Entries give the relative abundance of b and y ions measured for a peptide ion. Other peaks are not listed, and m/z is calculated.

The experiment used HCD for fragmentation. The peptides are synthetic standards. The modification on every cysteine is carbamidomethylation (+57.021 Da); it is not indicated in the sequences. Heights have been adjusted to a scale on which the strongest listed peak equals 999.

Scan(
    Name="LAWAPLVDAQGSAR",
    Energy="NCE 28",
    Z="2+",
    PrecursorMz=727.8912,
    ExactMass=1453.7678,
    MZ=np.array([185.128, 371.208, 390.210, 442.245, 507.272, 518.268, 539.298, 542.791, 589.305, 635.831, 704.332, 803.401, 916.485, 1013.537, 1084.575, 1270.654]),
    rel=np.array([30, 280, 30, 210, 340, 20, 10, 80, 70, 20, 110, 100, 50, 999, 150, 30]),
    ann=["b2", "b3", "y4", "b4", "y10(2+)", "y5", "b5", "y11(2+)", "y6", "y12(2+)", "y7", "y8", "y9", "y10", "y11", "y12"]
)

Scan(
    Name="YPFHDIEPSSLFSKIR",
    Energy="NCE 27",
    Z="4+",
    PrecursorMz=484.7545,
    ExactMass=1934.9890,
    MZ=np.array([175.119, 252.169, 261.123, 273.129, 288.203, 325.703, 330.642, 345.538, 382.245, 387.184, 416.298, 425.761, 451.706, 469.277, 500.232, 503.330, 510.275, 517.803, 545.251, 559.298, 582.325, 587.264, 591.649, 638.867, 650.398, 660.278, 696.380, 763.482, 764.910, 773.362, 850.515, 902.404, 937.547, 1034.599, 1173.521]),
    rel=np.array([30, 20, 20, 10, 50, 80, 80, 250, 30, 40, 50, 80, 150, 120, 20, 200, 180, 999, 20, 180, 80, 10, 739, 30, 230, 120, 80, 50, 80, 70, 60, 70, 70, 30, 10]),
    ann=["y1", "y4(2+)", "b2", "b4(2+)", "y2", "y5(2+)", "b5(2+)", "y9(3+)", "y6(2+)", "b6(2+)", "y3", "y7(2+)", "b7(2+)", "y8(2+)", "b8(2+)", "y4", "y13(3+)", "y9(2+)", "b4", "y14(3+)", "y10(2+)", "b10(2+)", "y15(3+)", "y11(2+)", "y5", "b5", "y12(2+)", "y6", "y13(2+)", "b6", "y7", "b7", "y8", "y9", "b10"]
)

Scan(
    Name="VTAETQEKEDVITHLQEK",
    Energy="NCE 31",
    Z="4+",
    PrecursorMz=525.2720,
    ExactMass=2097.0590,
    MZ=np.array([147.113, 201.123, 327.682, 378.206, 404.214, 434.748, 484.282, 517.298, 566.628, 609.643, 633.322, 654.357, 667.004, 670.364, 722.862, 734.886, 755.405, 849.439, 868.489, 913.960, 949.479, 1131.516]),
    rel=np.array([759, 739, 120, 190, 120, 120, 200, 190, 250, 220, 999, 210, 679, 210, 120, 80, 460, 659, 180, 350, 140, 100]),
    ann=["y1", "b2", "y5(2+)", "y6(2+)", "y3", "y7(2+)", "y8(2+)", "y4", "y14(3+)", "y15(3+)", "y16(3+)", "y5", "y17(3+)", "y11(2+)", "b13(2+)", "y12(2+)", "y6", "y14(2+)", "y7", "y15(2+)", "y16(2+)", "b10"]
)